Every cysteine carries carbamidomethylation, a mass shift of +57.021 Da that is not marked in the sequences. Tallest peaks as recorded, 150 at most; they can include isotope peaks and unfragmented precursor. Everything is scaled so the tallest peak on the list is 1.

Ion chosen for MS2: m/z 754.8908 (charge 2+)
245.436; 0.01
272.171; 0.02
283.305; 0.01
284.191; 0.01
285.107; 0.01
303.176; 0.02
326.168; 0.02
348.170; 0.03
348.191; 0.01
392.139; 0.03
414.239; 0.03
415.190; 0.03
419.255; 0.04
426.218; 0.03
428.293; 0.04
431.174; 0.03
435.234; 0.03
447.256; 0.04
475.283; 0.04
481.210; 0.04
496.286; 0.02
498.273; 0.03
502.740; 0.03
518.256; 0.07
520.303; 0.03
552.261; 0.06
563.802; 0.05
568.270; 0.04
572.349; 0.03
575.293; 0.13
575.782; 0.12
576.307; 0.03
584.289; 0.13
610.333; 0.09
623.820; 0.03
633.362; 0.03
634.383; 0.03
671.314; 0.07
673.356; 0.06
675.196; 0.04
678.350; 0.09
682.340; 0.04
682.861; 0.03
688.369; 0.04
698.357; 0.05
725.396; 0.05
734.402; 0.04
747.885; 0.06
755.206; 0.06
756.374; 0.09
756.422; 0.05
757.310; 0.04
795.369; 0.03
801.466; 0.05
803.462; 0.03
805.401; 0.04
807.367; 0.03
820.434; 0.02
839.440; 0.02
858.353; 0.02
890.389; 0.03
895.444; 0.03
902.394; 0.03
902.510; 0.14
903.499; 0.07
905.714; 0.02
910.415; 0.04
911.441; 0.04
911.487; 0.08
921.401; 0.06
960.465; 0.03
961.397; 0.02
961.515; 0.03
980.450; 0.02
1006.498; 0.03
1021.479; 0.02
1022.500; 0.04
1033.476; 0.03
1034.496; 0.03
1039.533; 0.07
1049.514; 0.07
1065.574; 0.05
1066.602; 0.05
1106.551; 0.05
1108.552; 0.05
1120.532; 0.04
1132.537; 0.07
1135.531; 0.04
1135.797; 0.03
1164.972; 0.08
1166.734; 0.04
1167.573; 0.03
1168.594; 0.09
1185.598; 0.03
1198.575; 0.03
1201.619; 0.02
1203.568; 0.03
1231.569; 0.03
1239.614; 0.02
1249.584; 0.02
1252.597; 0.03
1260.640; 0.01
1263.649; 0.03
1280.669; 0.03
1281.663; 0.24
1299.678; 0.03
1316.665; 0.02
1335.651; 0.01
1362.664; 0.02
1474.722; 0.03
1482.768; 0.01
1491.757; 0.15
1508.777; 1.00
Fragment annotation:
mz,ion
475.28,y4
1039.53,y8
1167.57,y9
584.29,y9 2+
1280.67,y10
807.37,b6
921.40,b7
1034.50,b8
1135.53,b9
1249.58,b10
1362.66,b11
1022.50,y8-NH3
575.29,y9-H2O 2+
575.78,y9-NH3 2+
1263.65,y10-NH3
1231.57,b10-H2O
1006.50,a8
1508.78,parent
Hits:
  EVIQEWNLTNIK with a sodium ion in place of a proton (+21.982 Da); the site is not settled 0.90
Measured neutral mass: 1507.767 Da

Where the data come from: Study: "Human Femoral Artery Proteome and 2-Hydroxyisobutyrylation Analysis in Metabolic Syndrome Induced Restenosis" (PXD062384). This one is from Homo sapiens. Peptides were produced with trypsin as the protease. Run on timsTOF Pro. The software merged each recognised isotope cluster into one peak at charge 1.